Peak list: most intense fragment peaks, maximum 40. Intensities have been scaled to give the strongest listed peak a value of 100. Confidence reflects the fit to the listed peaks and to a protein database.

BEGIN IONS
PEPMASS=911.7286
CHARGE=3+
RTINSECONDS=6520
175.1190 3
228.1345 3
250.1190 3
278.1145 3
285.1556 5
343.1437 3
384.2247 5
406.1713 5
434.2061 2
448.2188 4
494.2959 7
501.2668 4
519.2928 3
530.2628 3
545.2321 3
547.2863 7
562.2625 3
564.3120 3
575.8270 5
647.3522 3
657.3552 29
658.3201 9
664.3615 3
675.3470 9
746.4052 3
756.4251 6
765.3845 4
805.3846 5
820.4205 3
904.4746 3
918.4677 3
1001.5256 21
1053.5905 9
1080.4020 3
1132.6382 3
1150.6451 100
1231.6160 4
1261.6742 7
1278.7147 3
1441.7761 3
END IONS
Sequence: MTEQPMMC[+57.0215]AYC[+57.0215]VTEPSAGSDVAGIK
Confidence: 60%
Close rivals: none close
Peak annotations:
y11(2+): 501.2668
y8: 746.4052
y10: 904.4746
y11: 1001.5256
b9: 1080.4020
y13: 1231.6160

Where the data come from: Sample organism: Rattus norvegicus. Proteolysis was carried out with trypsin. The instrument was Q Exactive, and the fragmentation method was HCD.